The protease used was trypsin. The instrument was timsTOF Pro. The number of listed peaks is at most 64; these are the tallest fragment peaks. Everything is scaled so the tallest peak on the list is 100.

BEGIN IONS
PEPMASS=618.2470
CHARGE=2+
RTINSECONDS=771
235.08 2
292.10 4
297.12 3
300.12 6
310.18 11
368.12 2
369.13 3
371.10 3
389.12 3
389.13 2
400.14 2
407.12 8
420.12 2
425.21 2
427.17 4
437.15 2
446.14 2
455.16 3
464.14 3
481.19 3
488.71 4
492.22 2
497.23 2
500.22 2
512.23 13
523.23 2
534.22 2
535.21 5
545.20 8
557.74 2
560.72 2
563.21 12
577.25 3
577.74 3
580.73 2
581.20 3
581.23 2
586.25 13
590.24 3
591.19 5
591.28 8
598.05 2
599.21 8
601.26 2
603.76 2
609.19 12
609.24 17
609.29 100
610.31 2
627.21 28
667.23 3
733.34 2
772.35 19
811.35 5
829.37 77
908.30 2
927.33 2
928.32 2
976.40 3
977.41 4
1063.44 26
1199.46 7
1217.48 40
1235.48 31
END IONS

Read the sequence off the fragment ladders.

The uncharged mass of the precursor at m/z 618.2470 (2+) is 1234.479 Da.

y ladder, starting at 19.018 for water plus a proton, read from the C-terminus:
y2 310.18: +291.16 = a mass that would fit K + Y
y3 425.21: +115.03 = D
y4 512.23: +87.02 = S
y5 609.29: +97.06 = P
y6 772.35: +163.06 = Y
y7 829.37: +57.02 = G
y8 976.40: +147.03 = M(+15.99)
y9 1063.44: +87.04 = S
From the end of the y ladder to the whole peptide (MH+): 172.05 = a mass that would fit D + G

b-ion ladder, read starting at the N-terminus, from a single proton (1.007):
b? 407.12: +406.11 = residues left unassigned
b? 464.14: +57.02 = G
b? 627.21: +163.07 = Y

The steps fix [172.05]SM[+15.9949]GYPSD[291.16], where a mass stands for residues that they leave open.

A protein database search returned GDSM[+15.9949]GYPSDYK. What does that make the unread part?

172.05 Da is GD, whose residues add up to 172.048.
291.16 Da is YK, whose residues add up to 291.158.
Whole peptide: calculated 1234.481 Da, measured 1234.479.

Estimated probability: 99%
Peak labels:
310.18: y2
425.21: y3
512.23: y4
609.29: y5
772.35: y6
829.37: y7
976.40: y8
488.71: y8^2
1063.44: y9
407.12: b4
464.14: b5
627.21: b6
591.28: y5-18
580.73: y10-18^2
389.12: b4-18
400.14: b5-64
446.14: b5-18
563.21: b6-64
609.19: b6-18
908.30: b9-18
599.21: a6
586.25: precursor-64^2
609.24: precursor-18^2
1235.48: precursor
235.08: int(SM[+15.9949])
292.10: int(SM[+15.9949]G)
368.12: int(M[+15.9949]GY)
581.23: y10-18^2 iso1